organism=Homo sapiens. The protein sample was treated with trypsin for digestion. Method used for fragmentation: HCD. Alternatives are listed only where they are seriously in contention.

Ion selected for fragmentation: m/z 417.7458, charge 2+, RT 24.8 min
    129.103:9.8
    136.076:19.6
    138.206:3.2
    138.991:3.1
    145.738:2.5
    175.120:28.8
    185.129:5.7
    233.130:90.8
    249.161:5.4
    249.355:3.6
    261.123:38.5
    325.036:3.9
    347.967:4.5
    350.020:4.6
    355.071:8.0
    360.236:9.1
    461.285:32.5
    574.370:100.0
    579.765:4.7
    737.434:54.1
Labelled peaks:
mz,ion
175.120,y1 +R
360.236,y3 +GK
461.285,y4 +T
574.370,y5 +L
737.434,y6 +Y
261.123,b2 +PY
233.130,a2
136.076,imm. Y
Peptide call: PYLTGKR
Confidence: 99%
Alternatives: none close
Modified residues: none
Monoisotopic mass: 833.4759 Da
Precursor mass error: +1.3 ppm
Explained intensity: 86%
Species: Homo sapiens